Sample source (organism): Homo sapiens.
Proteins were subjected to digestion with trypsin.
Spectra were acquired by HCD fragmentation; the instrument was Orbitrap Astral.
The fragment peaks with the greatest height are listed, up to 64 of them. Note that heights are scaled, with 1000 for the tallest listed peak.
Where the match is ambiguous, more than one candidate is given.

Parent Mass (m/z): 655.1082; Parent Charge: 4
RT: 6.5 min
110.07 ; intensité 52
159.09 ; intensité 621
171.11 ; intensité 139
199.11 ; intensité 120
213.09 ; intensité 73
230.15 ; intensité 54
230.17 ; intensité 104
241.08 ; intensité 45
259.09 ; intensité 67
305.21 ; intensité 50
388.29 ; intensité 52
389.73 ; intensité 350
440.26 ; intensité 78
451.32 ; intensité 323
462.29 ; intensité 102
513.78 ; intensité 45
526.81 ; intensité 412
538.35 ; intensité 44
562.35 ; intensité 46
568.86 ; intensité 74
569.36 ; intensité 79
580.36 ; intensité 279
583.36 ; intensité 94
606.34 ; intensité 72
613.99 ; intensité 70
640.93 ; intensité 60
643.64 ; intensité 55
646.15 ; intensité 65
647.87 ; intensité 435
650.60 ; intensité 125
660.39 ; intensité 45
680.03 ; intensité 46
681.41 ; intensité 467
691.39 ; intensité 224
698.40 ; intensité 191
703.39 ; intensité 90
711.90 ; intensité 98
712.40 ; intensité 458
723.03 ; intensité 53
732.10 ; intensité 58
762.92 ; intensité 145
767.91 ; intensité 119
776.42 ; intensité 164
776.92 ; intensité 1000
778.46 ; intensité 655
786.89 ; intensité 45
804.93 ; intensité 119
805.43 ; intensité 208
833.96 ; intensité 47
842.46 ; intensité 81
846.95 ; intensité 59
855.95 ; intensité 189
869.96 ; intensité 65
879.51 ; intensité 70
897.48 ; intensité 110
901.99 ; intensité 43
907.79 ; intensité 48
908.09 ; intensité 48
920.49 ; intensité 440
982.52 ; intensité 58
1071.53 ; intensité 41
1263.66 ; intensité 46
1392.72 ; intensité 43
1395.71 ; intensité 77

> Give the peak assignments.
- y1 +K[TMTpro], 451.32
- y2 +E, 580.36
- y3 +T, 681.41
- y4 +P, 778.46
- y4^2, 389.73
- y5 +T, 879.51
- y5^2, 440.26
- b3^2 +[TMTpro]-K[TMTpro]GE, 462.29
- b4^2 +E, 526.81
- b5^2 +L, 583.36
- b6^2 +E, 647.87
- b7^2 +E, 712.40
- b8^2 +E, 776.92
- b9^2 +W, 869.96
- b10^2 +T, 920.49
- y2-18, 562.35
- b7-18^2, 703.39
- b8-18^2, 767.91
- precursor-18^4, 650.60
- internal TP-28, 171.11
- internal TP, 199.11
- internal EE-18, 241.08
- internal EE, 259.09
- immonium W, 159.09
- tag ion, 305.21

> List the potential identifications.
[TMTpro]-K[TMTpro]GEELEEEWTPTEK[TMTpro] [99%]

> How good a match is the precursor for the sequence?
Compared with the calculated m/z (655.1099), the error amounts to -2.6 ppm.

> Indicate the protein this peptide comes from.
Adipocyte enhancer-binding protein 1 (AEBP1, Q8IUX7), residues 369 to 382.

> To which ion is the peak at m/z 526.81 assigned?
m/z 526.81 = b4^2; the first 4 residues (KGEE), charge 2+.